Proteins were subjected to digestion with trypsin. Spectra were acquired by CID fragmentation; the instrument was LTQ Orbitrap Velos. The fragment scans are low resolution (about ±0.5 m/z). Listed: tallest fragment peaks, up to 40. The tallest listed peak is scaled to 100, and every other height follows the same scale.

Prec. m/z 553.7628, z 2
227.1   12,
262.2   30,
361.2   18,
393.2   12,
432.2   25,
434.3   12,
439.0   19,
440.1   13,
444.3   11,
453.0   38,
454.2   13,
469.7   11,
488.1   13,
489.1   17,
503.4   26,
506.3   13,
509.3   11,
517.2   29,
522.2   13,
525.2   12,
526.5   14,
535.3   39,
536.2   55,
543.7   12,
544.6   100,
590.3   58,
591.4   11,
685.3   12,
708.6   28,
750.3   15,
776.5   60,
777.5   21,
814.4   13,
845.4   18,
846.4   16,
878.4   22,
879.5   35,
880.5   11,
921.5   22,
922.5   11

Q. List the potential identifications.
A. DSQWSAAVSR, confident

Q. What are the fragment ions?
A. prec-H2O²⁺ 544.6, y7 776.5, y6 590.3, y8²⁺ 453.0, y2 262.2, b4 517.2, y5 503.4, y4 432.2, y7 isotope 777.5, y3 361.2, b8 845.4, y6 isotope 591.4

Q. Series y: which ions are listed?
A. y2, y3, y4, y5, y6, y7 and y8.

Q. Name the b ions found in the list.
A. b4 and b8.